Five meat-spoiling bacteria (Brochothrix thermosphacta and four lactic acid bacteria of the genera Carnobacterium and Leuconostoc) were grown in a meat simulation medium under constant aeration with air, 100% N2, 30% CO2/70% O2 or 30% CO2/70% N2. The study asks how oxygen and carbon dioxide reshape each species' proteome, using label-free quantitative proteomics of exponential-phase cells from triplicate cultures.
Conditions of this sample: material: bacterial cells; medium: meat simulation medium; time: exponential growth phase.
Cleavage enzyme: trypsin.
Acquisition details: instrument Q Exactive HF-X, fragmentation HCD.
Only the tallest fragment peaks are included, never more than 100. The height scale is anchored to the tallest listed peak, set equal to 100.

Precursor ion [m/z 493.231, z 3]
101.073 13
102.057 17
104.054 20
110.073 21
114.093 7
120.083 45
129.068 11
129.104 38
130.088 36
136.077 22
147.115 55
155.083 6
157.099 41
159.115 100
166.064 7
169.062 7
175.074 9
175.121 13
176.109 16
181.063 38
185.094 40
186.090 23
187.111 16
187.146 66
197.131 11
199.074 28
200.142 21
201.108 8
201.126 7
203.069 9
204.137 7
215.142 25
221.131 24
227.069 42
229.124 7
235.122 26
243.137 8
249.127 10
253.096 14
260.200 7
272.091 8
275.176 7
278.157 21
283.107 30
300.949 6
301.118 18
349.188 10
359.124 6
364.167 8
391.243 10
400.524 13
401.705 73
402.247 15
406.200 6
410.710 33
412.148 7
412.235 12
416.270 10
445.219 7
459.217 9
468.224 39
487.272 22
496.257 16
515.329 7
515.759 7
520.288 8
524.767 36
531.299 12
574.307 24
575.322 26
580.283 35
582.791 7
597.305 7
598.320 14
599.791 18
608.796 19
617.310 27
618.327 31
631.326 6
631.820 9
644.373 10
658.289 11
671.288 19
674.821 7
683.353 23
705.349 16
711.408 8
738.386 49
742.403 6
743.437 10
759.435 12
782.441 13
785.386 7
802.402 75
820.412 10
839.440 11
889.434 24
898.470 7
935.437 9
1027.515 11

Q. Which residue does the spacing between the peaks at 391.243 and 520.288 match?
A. The spacing of 129.045 matches glutamate (E), whose residue mass is 129.043.

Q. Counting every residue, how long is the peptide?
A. 12 residues long.

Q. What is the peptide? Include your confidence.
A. EDGQLDHYELMK
Reliability: 0.99

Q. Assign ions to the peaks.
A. y1 (147.115) | y2 (278.157) | y3 (391.243) | y4 (520.288) | y5 (683.353) | y6 (820.412) | y6^2+ (410.710) | y7 (935.437) | y7^2+ (468.224) | y8^2+ (524.767) | y10^2+ (617.310) | y11^2+ (674.821) | y1-H2O (129.104) | y1-NH3 (130.088) | y6-H2O (802.402) | y6-H2O^2+ (401.705) | y7-H2O^2+ (459.217) | y8-H2O^2+ (515.759) | y9-NH3^2+ (580.283) | y10-NH3^2+ (608.796) | b2-H2O (227.069) | b4-H2O (412.148) | a1 (102.057) | int. DGQ (301.118) | int. YEL (406.200) | imm. Q (101.073) | imm. M (104.054) | imm. H (110.073) | imm. Y (136.077)
Apparently also in the isolation window: TIPHEISTTFSSR, 3+, precursor 492.59. Ions: y1 (175.121) | b2 (215.142) | y3 (349.188) | y4 (496.257) | y5 (597.305) | y7 (785.386) | y8 (898.470) | y9 (1027.515)